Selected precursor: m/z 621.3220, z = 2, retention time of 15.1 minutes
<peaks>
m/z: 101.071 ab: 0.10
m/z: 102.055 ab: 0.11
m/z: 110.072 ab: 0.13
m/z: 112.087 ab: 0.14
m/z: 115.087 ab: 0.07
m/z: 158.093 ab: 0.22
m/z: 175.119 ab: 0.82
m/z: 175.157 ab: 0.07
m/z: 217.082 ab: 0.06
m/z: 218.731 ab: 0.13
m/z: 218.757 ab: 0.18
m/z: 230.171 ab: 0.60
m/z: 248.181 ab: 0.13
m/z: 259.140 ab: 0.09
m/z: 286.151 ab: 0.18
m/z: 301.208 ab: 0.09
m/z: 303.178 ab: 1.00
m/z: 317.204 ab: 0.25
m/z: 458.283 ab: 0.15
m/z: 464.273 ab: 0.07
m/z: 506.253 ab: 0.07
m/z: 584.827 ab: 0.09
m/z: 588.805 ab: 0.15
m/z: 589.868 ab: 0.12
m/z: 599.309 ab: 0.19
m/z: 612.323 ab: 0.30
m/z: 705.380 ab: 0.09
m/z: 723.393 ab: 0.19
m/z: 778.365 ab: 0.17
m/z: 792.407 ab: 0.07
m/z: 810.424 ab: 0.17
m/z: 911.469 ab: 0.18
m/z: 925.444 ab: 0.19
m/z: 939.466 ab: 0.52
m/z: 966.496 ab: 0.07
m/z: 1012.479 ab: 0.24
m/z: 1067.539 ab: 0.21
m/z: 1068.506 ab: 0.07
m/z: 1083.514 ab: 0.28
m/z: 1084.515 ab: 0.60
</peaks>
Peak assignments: 175.12 -> y_1 | 303.18 -> y_2 | 778.37 -> y_7 | 925.44 -> y_8 | 317.20 -> b_1 | 464.27 -> b_2 | 723.39 -> b_5 | 810.42 -> b_6 | 939.47 -> b_7 | 1067.54 -> b_8 | 158.09 -> y_1-NH3 | 286.15 -> y_2-NH3 | 705.38 -> b_5-H2O | 792.41 -> b_6-H2O | 911.47 -> a_7 | 612.32 -> precursor-H2O^2 | 217.08 -> int. SE | 101.07 -> imm. Q | 102.06 -> imm. E | 112.09 -> imm. R-NH3 | 230.17 -> cleaved tag
Peptide matches:
1) [TMT6plex]-SFGTTSEQR | confident, 99%
Modifications: a TMT 6/10/11-plex tag on the N-terminus
Elemental formula: C49[13C]4H85N14[15N]O19
Matched intensity: 66%
Bonds covered: 6 of 8
Measured neutral mass: 1240.629 Da

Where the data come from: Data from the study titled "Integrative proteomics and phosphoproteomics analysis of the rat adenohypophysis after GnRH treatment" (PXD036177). Sample organism: Rattus norvegicus. Experimental condition: material: adenohypophysis; multiplexed conditions: negative control and GnRH (gonadorelin) treated. Cleaved with trypsin. MS2 spectra: HCD, acquired on Q Exactive HF.